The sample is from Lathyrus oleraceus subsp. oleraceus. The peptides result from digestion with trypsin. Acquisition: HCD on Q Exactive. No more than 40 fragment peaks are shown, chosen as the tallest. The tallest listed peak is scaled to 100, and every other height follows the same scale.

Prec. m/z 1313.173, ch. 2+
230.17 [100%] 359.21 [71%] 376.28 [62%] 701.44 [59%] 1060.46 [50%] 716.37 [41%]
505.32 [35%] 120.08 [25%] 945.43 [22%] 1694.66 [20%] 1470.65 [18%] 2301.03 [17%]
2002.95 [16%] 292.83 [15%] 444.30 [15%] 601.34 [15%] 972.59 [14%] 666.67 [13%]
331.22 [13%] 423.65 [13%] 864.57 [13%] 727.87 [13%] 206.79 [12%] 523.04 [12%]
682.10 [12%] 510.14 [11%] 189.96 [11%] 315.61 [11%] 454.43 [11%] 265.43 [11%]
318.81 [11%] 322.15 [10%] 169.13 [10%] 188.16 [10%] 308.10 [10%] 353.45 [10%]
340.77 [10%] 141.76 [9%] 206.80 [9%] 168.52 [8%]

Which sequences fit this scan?
[TMT6plex]-ELEDNDDFFDALISAPVEK[TMT6plex] - 0.99

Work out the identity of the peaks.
[(230.17, "cleaved tag"), (359.21, "b1"), (376.28, "y1"), (701.44, "y4"), (1060.46, "b7"), (716.37, "b4"), (505.32, "y2"), (120.08, "imm(F)"), (945.43, "b6"), (444.30, "a2"), (601.34, "b3"), (972.59, "y7"), (331.22, "a1")]

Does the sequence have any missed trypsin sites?
The peptide contains none.

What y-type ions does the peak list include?
y1, y2, y4 and y7.